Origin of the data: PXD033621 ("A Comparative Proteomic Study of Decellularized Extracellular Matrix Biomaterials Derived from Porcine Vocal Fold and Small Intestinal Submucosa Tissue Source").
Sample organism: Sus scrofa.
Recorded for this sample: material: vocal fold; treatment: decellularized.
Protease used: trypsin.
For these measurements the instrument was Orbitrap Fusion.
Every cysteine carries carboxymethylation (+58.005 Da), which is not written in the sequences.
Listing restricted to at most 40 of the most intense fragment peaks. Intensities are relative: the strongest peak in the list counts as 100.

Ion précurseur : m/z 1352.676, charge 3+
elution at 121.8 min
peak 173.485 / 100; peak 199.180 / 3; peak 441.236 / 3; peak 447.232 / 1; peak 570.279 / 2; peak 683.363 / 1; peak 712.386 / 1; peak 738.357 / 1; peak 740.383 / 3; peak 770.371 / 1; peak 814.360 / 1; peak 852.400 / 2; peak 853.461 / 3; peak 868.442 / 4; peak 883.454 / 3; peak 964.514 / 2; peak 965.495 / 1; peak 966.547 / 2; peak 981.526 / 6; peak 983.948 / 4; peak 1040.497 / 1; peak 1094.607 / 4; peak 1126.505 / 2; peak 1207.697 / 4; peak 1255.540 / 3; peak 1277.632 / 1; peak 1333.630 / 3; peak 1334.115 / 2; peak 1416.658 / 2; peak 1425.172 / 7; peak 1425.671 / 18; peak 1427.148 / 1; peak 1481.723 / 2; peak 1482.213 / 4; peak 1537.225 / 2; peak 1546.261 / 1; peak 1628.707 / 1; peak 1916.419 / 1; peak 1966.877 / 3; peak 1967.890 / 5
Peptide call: IIPTLEEGLQLPSPTATSQLPLESDAVECLNYQHYK
Probability correct: 0.90
PTMs: only the fixed ones | Intensity explained: 37% | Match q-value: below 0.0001 | Protein's organism: Sus scrofa | Residues whose order the peaks leave open: I1-G8, P12-Q19, P21-E23, S24-D25, A26-V27, Y32-Q33, H34-K36
Annotation: 199.180 a2+; 441.236 int(PTLE); 447.232 y3+; 570.279 int(PTLEE); 738.357 y5+; 814.360 y13++; 852.400 y6+; 853.461 b8+; 965.495 y7+; 966.547 b9+; 983.948 y16++; 1040.497 y17++; 1094.607 b10+; 1126.505 y8+; 1207.697 b11+; 1255.540 y9+; 1416.658 y25-NH3++; 1425.172 y25++; 1425.671 y11+; 1481.723 y26++; 1482.213 y26++ iso1; 1537.225 y27-NH3++; 1966.877 y16+; 1967.890 y16+ iso1